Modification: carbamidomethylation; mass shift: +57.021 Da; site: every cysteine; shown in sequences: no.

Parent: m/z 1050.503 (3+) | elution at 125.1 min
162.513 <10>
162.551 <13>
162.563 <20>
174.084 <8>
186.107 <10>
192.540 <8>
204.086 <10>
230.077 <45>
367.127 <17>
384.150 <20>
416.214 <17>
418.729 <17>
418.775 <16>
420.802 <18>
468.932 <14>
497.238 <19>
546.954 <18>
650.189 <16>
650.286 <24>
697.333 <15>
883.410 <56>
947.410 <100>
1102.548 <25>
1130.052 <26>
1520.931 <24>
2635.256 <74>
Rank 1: DNATLAQLLQDKLDAYKADDPTM(ox)GEGPDK
Probability correct: 60%
Other possibilities: something unlisted - 40%
Fragment matches: y4 (416.214), y9 (947.410), y24 (2635.256), b2 +DN (230.077), y9-CH4SO (883.410), b4-H2O (384.150), b5-H2O (497.238)

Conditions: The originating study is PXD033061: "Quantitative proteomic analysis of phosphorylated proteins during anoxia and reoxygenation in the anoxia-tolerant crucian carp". The sample was sourced from Carassius carassius. Conditions of this sample: material: brain; extract: phosphopeptides (TiO2 enrichment). The digestion used trypsin. These spectra were measured on Q Exactive.